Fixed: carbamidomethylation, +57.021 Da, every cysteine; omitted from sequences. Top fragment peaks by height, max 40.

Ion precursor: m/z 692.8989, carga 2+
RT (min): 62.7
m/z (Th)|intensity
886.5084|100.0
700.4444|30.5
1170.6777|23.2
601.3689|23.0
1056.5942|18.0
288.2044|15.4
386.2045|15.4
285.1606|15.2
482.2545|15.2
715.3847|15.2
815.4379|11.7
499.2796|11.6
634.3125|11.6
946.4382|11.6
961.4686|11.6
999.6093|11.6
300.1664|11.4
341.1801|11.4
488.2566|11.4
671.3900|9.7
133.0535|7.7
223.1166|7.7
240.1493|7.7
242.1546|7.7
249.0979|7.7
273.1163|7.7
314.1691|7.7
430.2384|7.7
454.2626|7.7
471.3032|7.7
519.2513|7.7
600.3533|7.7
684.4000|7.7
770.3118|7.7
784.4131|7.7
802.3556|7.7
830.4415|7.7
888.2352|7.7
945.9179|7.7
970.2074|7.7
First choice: LTNGIWVLAELR (confidence 0.99)
Mods: none; Theoretical neutral mass: 1383.7874 Da; Matched intensity: 47%; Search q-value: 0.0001; Stretches of unproven order: L1-T2, N3-G4, L8-E10, L11-R12
Assigned peaks: 886.5084 is y7, 700.4444 is y6, 1170.6777 is y10, 601.3689 is y5, 288.2044 is y2, 386.2045 is b4, 482.2545 is b5-17, 499.2796 is b5, 999.6093 is y8, 684.4000 is precursor-17(2+)

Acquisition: The proteins had been digested by trypsin.